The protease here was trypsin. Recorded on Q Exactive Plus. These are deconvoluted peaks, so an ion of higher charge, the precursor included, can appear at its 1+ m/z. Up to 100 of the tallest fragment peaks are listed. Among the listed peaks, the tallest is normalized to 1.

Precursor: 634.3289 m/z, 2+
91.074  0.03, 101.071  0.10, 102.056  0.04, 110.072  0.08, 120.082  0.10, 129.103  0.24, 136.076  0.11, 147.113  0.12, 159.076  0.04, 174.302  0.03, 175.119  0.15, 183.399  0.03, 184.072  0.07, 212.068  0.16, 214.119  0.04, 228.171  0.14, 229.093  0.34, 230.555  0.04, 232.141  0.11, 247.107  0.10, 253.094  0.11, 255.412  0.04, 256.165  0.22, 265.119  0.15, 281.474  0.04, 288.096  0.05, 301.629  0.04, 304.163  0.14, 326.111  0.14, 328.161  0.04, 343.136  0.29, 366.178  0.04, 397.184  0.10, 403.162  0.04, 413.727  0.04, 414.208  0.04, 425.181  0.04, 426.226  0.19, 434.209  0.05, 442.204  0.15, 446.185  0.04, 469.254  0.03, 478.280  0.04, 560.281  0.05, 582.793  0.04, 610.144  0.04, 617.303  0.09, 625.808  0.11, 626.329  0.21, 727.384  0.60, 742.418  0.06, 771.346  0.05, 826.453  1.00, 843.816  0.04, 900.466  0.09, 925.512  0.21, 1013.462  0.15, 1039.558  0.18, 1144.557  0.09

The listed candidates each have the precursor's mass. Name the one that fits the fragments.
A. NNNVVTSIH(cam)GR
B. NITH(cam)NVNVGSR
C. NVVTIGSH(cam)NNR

Answer: A

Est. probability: 90%
Interpreted peaks: 175.119 (y1); 232.141 (y2); 426.226 (y3); 626.329 (y5); 727.384 (y6); 826.453 (y7); 413.727 (y7²⁺); 925.512 (y8); 1039.558 (y9); 229.093 (b2); 343.136 (b3); 442.204 (b4); 212.068 (b2-NH3); 326.111 (b3-NH3); 425.181 (b4-NH3); 414.208 (a4); 625.808 (precursor-NH3²⁺); 214.119 (internal NV); 328.161 (internal NNV); 110.072 (immonium H)